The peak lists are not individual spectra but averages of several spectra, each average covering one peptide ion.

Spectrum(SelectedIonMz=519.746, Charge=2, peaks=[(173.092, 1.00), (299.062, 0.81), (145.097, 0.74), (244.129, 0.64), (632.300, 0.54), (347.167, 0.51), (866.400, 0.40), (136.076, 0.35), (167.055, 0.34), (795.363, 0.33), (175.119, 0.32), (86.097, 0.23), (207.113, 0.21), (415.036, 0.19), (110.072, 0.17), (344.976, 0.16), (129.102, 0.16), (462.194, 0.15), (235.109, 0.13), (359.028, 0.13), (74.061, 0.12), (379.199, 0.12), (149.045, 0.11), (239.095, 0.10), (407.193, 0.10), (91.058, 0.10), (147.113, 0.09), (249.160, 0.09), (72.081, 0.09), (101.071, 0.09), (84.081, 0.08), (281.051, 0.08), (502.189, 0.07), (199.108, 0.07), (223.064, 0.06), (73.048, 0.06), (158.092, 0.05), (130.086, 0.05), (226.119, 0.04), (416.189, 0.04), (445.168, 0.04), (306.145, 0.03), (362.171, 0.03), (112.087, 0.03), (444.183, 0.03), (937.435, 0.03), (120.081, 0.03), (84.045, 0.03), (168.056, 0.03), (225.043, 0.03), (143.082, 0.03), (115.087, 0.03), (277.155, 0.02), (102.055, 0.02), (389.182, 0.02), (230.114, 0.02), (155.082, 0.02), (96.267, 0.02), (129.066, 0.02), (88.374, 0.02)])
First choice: TAAYIGN(deam)GDR
ID confidence: near certain
Close rivals: n/a
Mods: deamidation on N7 | Molecular formula: C43H67N13O17 | Explained intensity: 67% | Backbone bonds with an ion: 7 of 9 | From protein: Outer membrane porin C (ompC, P06996) | Residues: 229-238 | Protein's organism: Escherichia coli | Order not fixed by the main ion series: I5-G6, G8-D9
Interpreted peaks:
173.09  b2
145.10  a2
244.13  b3
632.30  y6
347.17  y3
866.40  y8
136.08  immonium Y
795.36  y7
175.12  y1
86.10  immonium L/I
207.11  int. AY-CO
462.19  y4
235.11  int. AY
74.06  a1
379.20  a4
407.19  b4
249.16  int. YI-CO
502.19  y5-NH3
158.09  y1-NH3
226.12  b3-H2O
445.17  y4-NH3
306.15  int. AAY
112.09  immonium R-NH3
444.18  y4-H2O
937.44  y9
143.08  int. AA
115.09  int. AA-CO
277.16  int. YI
389.18  b4-H2O
155.08  b2-H2O

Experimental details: The sample was obtained from Escherichia coli. Peptide fragmentation: HCD.